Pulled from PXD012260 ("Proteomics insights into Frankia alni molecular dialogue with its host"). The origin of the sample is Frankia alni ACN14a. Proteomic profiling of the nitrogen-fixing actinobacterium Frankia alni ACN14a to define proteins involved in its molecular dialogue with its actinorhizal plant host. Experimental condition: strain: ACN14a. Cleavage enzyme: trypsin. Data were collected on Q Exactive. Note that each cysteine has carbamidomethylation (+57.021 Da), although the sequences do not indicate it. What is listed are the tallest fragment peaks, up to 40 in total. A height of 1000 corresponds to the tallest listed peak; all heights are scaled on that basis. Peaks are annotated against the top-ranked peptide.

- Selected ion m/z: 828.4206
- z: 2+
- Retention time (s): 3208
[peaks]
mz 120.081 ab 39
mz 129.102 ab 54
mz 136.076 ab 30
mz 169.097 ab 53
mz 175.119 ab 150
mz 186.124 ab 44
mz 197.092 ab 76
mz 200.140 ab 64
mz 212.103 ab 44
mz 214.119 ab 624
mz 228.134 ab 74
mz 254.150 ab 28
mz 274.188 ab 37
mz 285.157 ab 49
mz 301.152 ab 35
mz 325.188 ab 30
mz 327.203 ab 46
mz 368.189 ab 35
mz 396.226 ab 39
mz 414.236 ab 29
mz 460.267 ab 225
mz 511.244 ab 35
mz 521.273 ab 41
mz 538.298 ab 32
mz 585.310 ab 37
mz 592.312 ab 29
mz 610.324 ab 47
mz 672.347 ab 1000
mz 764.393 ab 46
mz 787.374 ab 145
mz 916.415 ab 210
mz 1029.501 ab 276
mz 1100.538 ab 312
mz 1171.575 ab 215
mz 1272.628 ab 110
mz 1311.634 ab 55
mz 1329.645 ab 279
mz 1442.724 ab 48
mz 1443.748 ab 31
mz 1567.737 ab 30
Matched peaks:
* 175.119 = y1 +R
* 274.188 = y2 +V
* 460.267 = y3 +W
* 672.347 = y5 +PD
* 787.374 = y6 +D
* 916.415 = y7 +E
* 1029.501 = y8 +L
* 1100.538 = y9 +A
* 1171.575 = y10 +A
* 1272.628 = y11 +T
* 1329.645 = y12 +G
* 1442.724 = y13 +I
* 214.119 = b2 +VN
* 327.203 = b3 +I
* 1311.634 = y12-H2O
* 197.092 = b2-NH3
* 538.298 = b6-H2O
* 610.324 = b7-NH3
* 186.124 = a2
* 200.140 = NI-CO internal
* 228.134 = NI internal
* 285.157 = NIG internal
* 301.152 = GTAA internal
Putative peptide: VNIGTAALEDPDWVR [99%]
Modifications: none
Elemental formula: C73H114N20O24
Mass error: -2.9 ppm
Matched intensity: 87%
Backbone bonds with an ion: 12 of 14
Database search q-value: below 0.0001
Protein: 1-(5-phosphoribosyl)-5-[(5-phosphoribosylamino)methylideneamino] imidazole-4-carboxamide isomerase (hisA, Q0RFX1)
Protein positions: 103-117
Neutral mass: 1654.827 Da